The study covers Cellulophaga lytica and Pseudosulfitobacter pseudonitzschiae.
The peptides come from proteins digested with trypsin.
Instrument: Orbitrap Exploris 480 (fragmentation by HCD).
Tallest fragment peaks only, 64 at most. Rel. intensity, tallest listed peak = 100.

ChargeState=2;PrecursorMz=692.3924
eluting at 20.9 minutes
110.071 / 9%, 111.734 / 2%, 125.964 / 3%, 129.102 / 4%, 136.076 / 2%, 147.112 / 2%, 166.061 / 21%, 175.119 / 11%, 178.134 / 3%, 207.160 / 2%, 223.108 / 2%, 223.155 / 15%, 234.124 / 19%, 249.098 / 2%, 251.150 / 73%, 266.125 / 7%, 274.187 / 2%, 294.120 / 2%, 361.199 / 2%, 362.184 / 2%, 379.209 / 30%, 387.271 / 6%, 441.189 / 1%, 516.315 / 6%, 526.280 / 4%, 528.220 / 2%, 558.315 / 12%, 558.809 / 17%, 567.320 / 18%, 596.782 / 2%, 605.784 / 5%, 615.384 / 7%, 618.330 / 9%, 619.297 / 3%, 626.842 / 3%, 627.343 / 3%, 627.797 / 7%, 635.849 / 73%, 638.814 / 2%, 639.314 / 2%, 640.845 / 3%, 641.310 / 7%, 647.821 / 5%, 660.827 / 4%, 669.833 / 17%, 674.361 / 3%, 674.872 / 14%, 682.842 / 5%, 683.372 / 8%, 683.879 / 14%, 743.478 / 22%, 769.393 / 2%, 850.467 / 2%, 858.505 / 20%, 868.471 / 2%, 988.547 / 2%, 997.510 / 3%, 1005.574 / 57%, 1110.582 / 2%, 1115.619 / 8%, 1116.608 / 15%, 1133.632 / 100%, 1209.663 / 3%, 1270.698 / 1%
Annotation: y1 = 175.119 | y2 = 274.187 | y3 = 387.271 | y4 = 516.315 | y5 = 615.384 | y6 = 743.478 | y7 = 858.505 | y8 = 1005.574 | y9 = 1133.632 | y9^2 = 567.320 | y10 = 1270.698 | y10^2 = 635.849 | b2 = 251.150 | b3 = 379.209 | b4 = 526.280 | b5 = 641.310 | b6 = 769.393 | b7 = 868.471 | b8 = 997.510 | b10 = 1209.663 | y8-NH3 = 988.547 | y9-H2O = 1115.619 | y9-NH3 = 1116.608 | y9-H2O^2 = 558.315 | y9-NH3^2 = 558.809 | y10-H2O^2 = 626.842 | b3-H2O = 361.199 | b3-NH3 = 362.184 | a2 = 223.155 | precursor-NH3^2 = 683.879 | internal HQ = 266.125 | internal HQFD = 528.220 | immonium H = 110.071 | y10-H2O^2 13C = 627.343
Leading candidate: LHQFDKVELVR, high, 99%
Modified residues: none | Theoretical neutral mass: 1382.7670 Da | Explained intensity: 78% | Cleavages seen: 10 of 10 | From protein: Serine--tRNA ligase (Celly_1767, F0RBG9) | Precursor neutral mass: 1382.770 Da | Order not shown by the fragments: none